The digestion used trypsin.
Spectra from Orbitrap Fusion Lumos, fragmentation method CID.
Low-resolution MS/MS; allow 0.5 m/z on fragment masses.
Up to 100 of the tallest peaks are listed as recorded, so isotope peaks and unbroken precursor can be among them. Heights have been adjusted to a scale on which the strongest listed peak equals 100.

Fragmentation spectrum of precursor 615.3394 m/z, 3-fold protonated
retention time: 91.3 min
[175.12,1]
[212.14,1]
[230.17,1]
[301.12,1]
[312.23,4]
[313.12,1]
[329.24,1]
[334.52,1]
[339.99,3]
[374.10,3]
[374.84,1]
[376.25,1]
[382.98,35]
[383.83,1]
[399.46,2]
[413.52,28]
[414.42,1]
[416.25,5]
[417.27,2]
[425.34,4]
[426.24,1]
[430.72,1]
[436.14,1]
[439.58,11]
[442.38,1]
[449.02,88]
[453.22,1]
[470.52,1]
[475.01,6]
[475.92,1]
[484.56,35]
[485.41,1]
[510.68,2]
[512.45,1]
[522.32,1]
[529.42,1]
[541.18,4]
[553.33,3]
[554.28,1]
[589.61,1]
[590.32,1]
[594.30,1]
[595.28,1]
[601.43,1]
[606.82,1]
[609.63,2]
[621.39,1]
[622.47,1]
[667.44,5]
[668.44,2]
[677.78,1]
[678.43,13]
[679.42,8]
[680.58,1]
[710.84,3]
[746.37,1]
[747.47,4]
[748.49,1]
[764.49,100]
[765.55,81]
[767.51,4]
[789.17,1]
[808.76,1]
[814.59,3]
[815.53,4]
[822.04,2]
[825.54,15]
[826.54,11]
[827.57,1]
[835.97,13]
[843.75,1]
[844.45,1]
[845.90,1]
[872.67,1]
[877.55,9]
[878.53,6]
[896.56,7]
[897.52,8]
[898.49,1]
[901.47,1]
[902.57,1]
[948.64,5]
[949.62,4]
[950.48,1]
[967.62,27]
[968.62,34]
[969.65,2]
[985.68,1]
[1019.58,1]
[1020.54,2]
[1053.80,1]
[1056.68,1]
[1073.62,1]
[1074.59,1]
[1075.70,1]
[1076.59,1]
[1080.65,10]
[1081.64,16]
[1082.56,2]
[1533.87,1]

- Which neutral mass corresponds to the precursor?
  Neutral mass = 3 × (m/z − 1.00728) = 1842.996 Da.

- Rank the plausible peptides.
  [+229.1629]-EYVGFAALPNQLHR (99%)

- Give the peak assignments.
  y_2 = 312.23, y_3 = 425.34, y_4 = 553.33, y_5 = 667.44, y_6 = 764.49, y_6++ = 382.98, y_7 = 877.55, y_7++ = 439.58, y_8 = 948.64, y_8++ = 475.01, y_9++ = 510.68, b_4 = 678.43, b_5 = 825.54, b_5++ = 413.52, b_6 = 896.56, b_6++ = 449.02, b_7 = 967.62, b_7++ = 484.56, b_8 = 1080.65, y_6-NH3 = 747.47, prec-H2O+++ = 609.63, y_3 isotope = 426.24, y_4 isotope = 554.28, y_5 isotope = 668.44, y_6-NH3 isotope = 748.49

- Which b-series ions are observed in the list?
  b4, b5, b6, b7 and b8.

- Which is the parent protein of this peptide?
  Septin-1 (SEPTIN1, Q8WYJ6), residues 9 to 22.

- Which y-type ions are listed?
  y2, y3, y4, y5, y6, y7, y8 and y9.

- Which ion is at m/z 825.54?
  The peak at m/z 825.54 is the ion b_5, which here means the first 5 residues (EYVGF), charge 1+.